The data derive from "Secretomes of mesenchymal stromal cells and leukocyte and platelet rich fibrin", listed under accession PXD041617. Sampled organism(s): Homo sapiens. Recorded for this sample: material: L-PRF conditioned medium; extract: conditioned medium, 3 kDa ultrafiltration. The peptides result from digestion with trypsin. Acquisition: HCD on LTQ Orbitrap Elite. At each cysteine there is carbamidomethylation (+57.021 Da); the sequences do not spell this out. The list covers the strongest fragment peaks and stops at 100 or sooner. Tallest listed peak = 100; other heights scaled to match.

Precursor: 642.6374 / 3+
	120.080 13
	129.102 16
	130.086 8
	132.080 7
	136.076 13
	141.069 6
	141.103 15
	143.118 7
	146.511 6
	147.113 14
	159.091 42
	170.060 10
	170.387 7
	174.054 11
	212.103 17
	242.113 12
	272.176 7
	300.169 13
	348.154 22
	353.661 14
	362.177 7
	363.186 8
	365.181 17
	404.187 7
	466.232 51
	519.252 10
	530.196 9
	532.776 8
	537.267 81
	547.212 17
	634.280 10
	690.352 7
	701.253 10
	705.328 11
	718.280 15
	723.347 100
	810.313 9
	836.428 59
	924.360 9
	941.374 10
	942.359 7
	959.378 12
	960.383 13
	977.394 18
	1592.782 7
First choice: ASTPNGYDNGIIWATW(diox)K [low, 40%]
Assignments:
- 147.11: y1
- 365.18: y2
- 466.23: y3
- 537.27: y4
- 723.35: y5
- 362.18: y5 2+
- 836.43: y6
- 977.39: b10
- 129.10: y1-H2O
- 130.09: y1-NH3
- 348.15: y2-NH3
- 519.25: y4-H2O
- 705.33: y5-H2O
- 353.66: y5-NH3 2+
- 242.11: b3-H2O
- 959.38: b10-H2O
- 212.10: internal PN
- 272.18: internal IW-CO
- 300.17: internal IW
- 547.21: internal PNGYD
- 136.08: imm. Y
- 159.09: imm. W
- 960.38: b10-H2O M+1